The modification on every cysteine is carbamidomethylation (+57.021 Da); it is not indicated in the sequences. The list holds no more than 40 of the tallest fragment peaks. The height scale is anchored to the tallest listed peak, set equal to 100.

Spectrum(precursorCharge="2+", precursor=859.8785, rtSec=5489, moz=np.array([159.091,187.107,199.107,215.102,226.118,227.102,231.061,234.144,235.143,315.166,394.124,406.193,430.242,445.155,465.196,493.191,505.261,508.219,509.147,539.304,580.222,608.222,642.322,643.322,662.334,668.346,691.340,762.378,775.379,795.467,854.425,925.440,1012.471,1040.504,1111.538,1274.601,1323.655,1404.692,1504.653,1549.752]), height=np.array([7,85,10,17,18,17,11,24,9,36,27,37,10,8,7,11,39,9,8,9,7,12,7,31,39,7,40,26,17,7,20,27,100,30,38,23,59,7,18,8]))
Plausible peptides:
1. DVN(+0.98)DYVSYAWVGDSK	confident, 98%
Modified residues: deamidation on N3
Formula: C77H107N17O28
Mass error: -2.7 ppm
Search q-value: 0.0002
From protein: Inositol polyphosphate 5-phosphatase K (INPP5K, Q9BT40)
Residues: 372-386
Taxon: Homo sapiens
Residues whose order the peaks leave open: D1-V2, N3-D4, G12-D13, S14-K15
Assignments: 159.091 = W immonium; 187.107 = a2; 215.102 = b2; 231.061 = int(N(+0.98)D); 234.144 = y2; 394.124 = int(N(+0.98)DY); 406.193 = y4; 445.155 = b4; 465.196 = int(DYVS); 493.191 = int(VN(+0.98)DY); 505.261 = y5; 508.219 = int(SYAW); 580.222 = a5; 608.222 = b5; 691.340 = y6; 762.378 = y7; 925.440 = y8; 1012.471 = y9; 1111.538 = y10; 1274.601 = y11; 1504.653 = y13

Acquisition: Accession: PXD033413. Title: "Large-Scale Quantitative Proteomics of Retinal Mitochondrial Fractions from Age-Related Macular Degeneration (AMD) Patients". In terms of species, the sample is from Homo sapiens. Recorded for this sample: material: retinal pigment epithelium, organelle-enriched fraction; clinical group: early AMD (Minnesota Grading System stage 2). The protease used was trypsin. MS instrument: Orbitrap Fusion Lumos.